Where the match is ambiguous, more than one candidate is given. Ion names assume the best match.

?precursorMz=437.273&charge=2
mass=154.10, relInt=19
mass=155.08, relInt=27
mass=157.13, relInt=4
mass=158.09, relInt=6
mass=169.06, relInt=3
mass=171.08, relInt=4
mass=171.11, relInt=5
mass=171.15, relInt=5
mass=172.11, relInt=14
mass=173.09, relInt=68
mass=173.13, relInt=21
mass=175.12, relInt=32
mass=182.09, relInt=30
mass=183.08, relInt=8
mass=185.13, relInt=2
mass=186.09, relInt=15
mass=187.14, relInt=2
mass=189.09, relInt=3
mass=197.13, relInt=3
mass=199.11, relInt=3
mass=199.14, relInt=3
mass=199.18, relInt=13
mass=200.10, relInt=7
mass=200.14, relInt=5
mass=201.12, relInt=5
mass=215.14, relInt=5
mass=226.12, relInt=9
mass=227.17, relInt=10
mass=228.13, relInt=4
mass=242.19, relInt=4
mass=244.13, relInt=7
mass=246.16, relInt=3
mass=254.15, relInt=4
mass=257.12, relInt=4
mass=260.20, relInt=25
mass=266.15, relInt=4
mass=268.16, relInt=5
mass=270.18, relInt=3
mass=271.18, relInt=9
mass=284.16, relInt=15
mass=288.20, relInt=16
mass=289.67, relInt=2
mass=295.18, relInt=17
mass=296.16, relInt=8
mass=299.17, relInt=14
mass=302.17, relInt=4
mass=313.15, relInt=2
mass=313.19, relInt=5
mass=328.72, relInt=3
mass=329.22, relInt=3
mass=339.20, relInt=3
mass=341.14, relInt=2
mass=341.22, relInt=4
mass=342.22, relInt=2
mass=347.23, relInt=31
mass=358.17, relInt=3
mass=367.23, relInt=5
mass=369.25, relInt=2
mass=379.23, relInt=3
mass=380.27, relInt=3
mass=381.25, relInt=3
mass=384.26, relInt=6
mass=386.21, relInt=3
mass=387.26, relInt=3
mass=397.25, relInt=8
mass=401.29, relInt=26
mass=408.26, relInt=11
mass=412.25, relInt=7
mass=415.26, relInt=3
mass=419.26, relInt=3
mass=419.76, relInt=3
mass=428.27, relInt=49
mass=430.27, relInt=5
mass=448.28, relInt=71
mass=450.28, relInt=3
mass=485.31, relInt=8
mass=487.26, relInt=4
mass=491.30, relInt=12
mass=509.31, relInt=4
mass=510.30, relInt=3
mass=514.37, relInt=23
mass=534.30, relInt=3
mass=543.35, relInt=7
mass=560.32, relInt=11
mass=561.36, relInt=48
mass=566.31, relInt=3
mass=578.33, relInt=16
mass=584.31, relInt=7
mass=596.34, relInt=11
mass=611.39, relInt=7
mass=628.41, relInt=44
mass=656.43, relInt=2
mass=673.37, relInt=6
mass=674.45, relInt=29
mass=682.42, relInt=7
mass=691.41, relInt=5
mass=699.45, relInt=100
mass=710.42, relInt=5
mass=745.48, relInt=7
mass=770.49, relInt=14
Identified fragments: 260.20 y2 +LK, 347.23 y3 +S, 448.28 y4 +T, 561.36 y5 +L, 674.45 y6 +L, 745.48 y7 +A, 200.10 b2 +QA, 313.19 b3 +L, 242.19 y2-H2O, 329.22 y3-H2O, 430.27 y4-H2O, 543.35 y5-H2O, 656.43 y6-H2O, 328.72 y6-H2O 2+, 182.09 b2-H2O, 183.08 b2-NH3, 295.18 b3-H2O, 296.16 b3-NH3, 408.26 b4-H2O, 509.31 b5-H2O, 596.34 b6-H2O, 172.11 a2, 428.27 prec-H2O 2+, 284.16 int(LTS-H2O), 302.17 int(LTS), 415.26 int(LLTS)
Possible sequences:
1) QALLTSLK	0.99
Calculated mass: 872.5331 Da; From protein: OmpA domain protein (SPO3631, Q5LMD3); Position in protein: 129-136; Organism: Ruegeria pomeroyi; Neutral mass: 872.531 Da; Residues the ladder does not order: L7-K8
Probably mixed in: TAANLLLR [z=2] - 173.09 b2, 175.12 y1, 244.13 b3, 288.20 y2, 358.17 b4, 401.29 y3, 514.37 y4, 628.41 y5, 699.45 y6, 770.49 y7

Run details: The study's record names Alteromonas macleodii and Ruegeria pomeroyi DSS-3. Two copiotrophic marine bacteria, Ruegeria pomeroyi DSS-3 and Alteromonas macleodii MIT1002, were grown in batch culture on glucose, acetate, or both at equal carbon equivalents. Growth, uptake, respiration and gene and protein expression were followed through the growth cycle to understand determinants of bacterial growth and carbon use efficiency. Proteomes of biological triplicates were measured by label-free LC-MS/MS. Peptides were produced with trypsin as the protease. The mass spectrometer was Orbitrap Fusion.